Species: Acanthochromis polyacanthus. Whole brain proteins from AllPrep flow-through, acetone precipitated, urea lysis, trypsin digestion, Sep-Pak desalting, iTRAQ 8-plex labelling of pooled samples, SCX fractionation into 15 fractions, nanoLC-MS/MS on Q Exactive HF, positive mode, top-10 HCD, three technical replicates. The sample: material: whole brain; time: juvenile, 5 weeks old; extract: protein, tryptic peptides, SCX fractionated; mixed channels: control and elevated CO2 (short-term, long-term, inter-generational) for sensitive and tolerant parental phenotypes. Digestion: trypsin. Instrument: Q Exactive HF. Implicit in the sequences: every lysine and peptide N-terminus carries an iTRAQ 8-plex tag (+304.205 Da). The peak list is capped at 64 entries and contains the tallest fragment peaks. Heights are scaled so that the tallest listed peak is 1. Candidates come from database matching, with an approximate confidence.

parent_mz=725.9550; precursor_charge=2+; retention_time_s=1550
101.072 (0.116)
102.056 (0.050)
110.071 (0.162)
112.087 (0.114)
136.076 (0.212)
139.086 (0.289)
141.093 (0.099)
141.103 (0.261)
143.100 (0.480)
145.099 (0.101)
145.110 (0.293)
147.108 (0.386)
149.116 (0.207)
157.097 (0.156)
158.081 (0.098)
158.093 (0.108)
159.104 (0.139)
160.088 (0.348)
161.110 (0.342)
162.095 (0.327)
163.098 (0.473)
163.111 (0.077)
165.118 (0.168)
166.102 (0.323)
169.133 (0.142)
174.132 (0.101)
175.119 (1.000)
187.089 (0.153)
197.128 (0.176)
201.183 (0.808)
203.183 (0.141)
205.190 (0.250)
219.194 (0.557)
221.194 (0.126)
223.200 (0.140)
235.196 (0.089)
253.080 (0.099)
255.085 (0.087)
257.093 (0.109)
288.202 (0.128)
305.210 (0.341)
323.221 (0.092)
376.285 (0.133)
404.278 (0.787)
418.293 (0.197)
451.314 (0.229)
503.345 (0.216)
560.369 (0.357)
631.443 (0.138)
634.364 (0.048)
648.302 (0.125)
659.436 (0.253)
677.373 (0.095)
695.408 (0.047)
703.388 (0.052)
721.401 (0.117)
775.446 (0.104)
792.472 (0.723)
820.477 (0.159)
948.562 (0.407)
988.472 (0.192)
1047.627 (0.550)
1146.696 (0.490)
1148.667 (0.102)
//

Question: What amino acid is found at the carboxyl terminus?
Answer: R, that is, arginine.

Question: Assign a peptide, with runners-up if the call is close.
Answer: VVGVPGPPGVIR
P(correct): 99%

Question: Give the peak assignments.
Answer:
ion	m/z
immonium R-NH3	112.087
y1-NH3	158.093
y1	175.119
y2	288.202
tag ion	305.210
a1	376.285
b1	404.278
b2	503.345
b3	560.369
a4	631.443
b4	659.436
y7	695.408
y8-NH3	775.446
y8	792.472
y10	948.562
y11	1047.627

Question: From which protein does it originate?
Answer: Contactin 1b (A0A3Q1F225), residues 603 to 614 (not unique: other genes encoding it, 1).

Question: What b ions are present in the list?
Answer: b1, b2, b3 and b4.

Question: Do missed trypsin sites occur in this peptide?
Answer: No site was missed.